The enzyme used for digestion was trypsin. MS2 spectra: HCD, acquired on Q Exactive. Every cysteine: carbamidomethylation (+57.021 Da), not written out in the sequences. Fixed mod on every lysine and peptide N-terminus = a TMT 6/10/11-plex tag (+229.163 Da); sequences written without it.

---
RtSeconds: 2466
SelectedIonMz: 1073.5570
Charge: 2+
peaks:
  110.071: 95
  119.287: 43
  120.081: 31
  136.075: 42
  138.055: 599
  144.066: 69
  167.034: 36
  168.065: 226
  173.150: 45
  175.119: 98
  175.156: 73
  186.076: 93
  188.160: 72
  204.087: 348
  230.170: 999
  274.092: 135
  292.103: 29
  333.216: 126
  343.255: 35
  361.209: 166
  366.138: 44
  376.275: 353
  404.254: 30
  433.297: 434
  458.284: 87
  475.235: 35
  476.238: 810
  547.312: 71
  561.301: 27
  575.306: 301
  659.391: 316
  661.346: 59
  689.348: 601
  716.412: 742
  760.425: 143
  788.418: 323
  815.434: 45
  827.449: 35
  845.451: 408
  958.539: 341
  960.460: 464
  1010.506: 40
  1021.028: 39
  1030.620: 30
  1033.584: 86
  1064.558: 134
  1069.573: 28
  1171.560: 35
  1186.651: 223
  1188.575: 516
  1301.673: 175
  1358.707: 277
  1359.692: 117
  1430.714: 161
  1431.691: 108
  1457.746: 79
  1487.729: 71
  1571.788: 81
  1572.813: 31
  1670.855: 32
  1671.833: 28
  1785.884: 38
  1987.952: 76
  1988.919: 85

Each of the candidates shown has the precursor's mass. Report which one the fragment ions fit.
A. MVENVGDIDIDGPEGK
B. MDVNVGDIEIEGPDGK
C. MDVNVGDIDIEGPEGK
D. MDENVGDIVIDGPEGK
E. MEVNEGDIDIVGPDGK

C, peptide MDVNVGDIDIEGPEGK. Matching the b and y ions to the spectrum gives 8 for A, 16 for B, 22 for C, 10 for D and 4 for E.

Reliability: almost certain, 99%
Peak annotations:
230.170 whole tag
333.216 a1
361.209 b1
376.275 y1
433.297 y2
476.238 b2
547.312 a3
575.306 b3
659.391 y4
689.348 b4
716.412 y5
760.425 a5
788.418 b5
827.449 y6-H2O
845.451 b6
958.539 y7
960.460 b7
1064.558 parent-H2O++
1171.560 b9-NH3
1186.651 y9
1188.575 b9
1301.673 b10
1358.707 y11
1430.714 b11
1457.746 y12
1487.729 b12
1571.788 y13
1670.855 y14
1785.884 y15